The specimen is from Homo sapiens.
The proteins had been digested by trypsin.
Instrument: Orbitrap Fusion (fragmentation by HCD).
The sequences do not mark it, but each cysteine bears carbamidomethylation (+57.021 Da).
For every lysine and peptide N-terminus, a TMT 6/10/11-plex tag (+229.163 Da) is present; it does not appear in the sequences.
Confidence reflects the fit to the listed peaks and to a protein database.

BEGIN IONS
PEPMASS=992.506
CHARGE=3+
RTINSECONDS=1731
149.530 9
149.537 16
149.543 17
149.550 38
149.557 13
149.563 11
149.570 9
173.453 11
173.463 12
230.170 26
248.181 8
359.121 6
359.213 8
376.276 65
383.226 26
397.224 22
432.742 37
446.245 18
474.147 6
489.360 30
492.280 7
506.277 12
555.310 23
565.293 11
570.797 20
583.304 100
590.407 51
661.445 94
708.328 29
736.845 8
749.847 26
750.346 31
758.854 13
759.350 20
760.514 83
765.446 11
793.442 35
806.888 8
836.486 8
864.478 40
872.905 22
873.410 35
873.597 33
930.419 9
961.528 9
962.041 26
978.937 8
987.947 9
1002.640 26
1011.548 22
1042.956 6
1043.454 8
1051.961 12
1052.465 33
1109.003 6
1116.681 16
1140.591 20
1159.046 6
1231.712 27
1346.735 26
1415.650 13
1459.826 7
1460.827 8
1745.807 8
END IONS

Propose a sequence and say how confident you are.
1. ESHPLAFECDTLDN[+0.9840]NEIVATIK (0.98)

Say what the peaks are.
230.170,intact tag
359.121,internal-N[+0.9840]NE
359.213,b1+
376.276,y1+
397.224,b5++
432.742,b6++
446.245,b2+
474.147,internal-DN[+0.9840]NE
489.360,y2+
506.277,b7++
555.310,a3+
565.293,b3-H2O+
570.797,b8++
583.304,b3+
590.407,y3+
661.445,y4+
708.328,b10++
749.847,b11-H2O++
750.346,b11-H2O++ isotope
758.854,b11++
759.350,b11++ isotope
760.514,y5+
765.446,a5+
793.442,b5+
836.486,a6+
864.478,b6+
872.905,b13++
873.410,b13++ isotope
873.597,y6+
930.419,b14++
978.937,b15-NH3++
1002.640,y7+
1011.548,b7+
1042.956,b16-H2O++
1043.454,b16-NH3++
1051.961,b16++
1116.681,y8+
1140.591,b8+
1231.712,y9+
1346.735,y10+
1415.650,b10+
1459.826,y11+
1460.827,y11+ isotope

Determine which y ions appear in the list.
y1, y2, y3, y4, y5, y6, y7, y8, y9, y10 and y11.

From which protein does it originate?
Sperm acrosome membrane-associated protein 1 (SPACA1, Q9HBV2), residues 175 to 196.

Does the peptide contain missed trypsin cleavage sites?
None.

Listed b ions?
b1, b2, b3, b5, b6, b7, b8, b10, b11, b13, b14 and b16.